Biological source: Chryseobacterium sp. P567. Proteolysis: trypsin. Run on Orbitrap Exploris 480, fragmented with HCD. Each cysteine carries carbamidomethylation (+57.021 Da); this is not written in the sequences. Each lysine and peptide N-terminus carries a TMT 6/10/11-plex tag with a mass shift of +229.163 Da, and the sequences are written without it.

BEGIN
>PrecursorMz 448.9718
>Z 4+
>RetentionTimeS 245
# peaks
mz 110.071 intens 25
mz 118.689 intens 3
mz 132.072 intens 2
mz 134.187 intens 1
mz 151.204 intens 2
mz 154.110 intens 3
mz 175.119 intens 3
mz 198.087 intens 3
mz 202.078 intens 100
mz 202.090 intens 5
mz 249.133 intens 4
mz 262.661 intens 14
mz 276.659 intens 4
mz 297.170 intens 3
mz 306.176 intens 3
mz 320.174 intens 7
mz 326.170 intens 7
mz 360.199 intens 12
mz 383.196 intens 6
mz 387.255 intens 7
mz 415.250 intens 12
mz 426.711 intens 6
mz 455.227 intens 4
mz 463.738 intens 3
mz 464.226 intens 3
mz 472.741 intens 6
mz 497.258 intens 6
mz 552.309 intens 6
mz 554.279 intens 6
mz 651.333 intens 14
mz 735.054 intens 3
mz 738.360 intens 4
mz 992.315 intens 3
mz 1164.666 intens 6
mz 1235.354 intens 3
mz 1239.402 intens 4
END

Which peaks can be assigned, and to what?
110.07 -> H immonium | 175.12 -> y1 | 249.13 -> y4 2+ | 276.66 -> b3 2+ | 320.17 -> b4 2+ | 326.17 -> y6 2+ | 360.20 -> y3 | 383.20 -> b6-H2O 2+ | 387.26 -> a2 | 415.25 -> b2 | 426.71 -> b7-H2O 2+ | 455.23 -> b8-H2O 2+ | 464.23 -> b8 2+ | 497.26 -> y4 | 552.31 -> b3 | 554.28 -> y5 | 651.33 -> y6 | 738.36 -> y7

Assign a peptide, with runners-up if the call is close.
1) GQHSSGSGQSPGHGQR [0.99]

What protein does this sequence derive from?
Hornerin (HRNR, Q86YZ3, Homo sapiens), residues 414 to 429.